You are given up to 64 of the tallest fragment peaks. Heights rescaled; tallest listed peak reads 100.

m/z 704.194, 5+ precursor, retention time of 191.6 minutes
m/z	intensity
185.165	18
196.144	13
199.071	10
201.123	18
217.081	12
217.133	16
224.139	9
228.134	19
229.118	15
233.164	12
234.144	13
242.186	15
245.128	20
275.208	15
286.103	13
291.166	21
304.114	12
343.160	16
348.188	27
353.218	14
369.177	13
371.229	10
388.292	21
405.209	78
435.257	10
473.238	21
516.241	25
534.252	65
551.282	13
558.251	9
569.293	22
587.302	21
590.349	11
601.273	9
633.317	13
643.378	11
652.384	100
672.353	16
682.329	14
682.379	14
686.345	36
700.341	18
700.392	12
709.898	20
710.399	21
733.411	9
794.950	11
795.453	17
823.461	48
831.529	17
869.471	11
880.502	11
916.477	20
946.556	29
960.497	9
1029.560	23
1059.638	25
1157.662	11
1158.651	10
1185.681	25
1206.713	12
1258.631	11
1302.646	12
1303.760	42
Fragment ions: {"LGG internal": 228.134, "y2": 275.208, "SES-H2O internal": 286.103, "SES internal": 304.114, "GGLD internal": 343.160, "b4-H2O": 353.218, "b4": 371.229, "y3": 388.292, "y11^3+": 435.257, "LDPF internal": 473.238, "b6-H2O": 569.293, "b6": 587.302, "y5": 590.349, "y11-H2O^2+": 643.378, "y11^2+": 652.384, "b7-H2O": 682.379, "b7": 700.392, "y12^2+": 709.898, "y12^2+ 13C": 710.399, "y14^2+": 794.950, "b8-H2O": 795.453, "y15^2+": 823.461, "y7": 831.529, "y8": 946.556, "y9": 1059.638, "y10": 1206.713, "y11": 1303.760}
Best match: LGLSESILVFSQHTVFLGGLDPFLDKLSDLKK (confidence 90%)
Modifications: none
Formula: C164H262N38O47
Monoisotopic mass: 3515.9280 Da
Explained intensity: 46%
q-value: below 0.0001
Protein's organism: Chlorobaculum tepidum
Measured neutral mass: 3515.934 Da
Order not shown by the fragments: L1-S4, E5-S6, L8-L17, G19-L20, K26-L27, S28-D29

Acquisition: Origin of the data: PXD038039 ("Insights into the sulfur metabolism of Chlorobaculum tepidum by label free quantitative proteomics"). The sample was prepared from Chlorobaculum tepidum TLS. Digestion protease: trypsin. Ion dissociation was performed by HCD.